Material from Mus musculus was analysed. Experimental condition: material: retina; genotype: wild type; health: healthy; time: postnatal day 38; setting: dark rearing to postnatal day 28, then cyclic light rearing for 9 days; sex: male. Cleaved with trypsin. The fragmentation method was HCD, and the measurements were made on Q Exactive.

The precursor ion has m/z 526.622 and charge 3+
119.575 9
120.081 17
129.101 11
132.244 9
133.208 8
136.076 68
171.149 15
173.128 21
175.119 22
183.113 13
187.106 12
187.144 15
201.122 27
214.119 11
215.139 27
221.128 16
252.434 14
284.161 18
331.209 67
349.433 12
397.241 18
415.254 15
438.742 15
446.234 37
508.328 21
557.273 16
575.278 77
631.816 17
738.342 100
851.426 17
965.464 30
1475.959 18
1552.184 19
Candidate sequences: {"VTTIVVNIYEDGVR": 0.99}
Modifications: none | Cleavages seen: 9 of 13 | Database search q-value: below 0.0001
Marked peaks:
  136.076 imm. Y
  173.128 a2
  175.119 y1
  183.113 b2-H2O
  187.144 internal TI-CO
  201.122 b2
  214.119 internal VN
  215.139 internal TI
  284.161 b3-H2O
  331.209 y3
  397.241 b4-H2O
  415.254 b4
  446.234 y4
  557.273 y5-H2O
  575.278 y5
  738.342 y6
  851.426 y7
  965.464 y8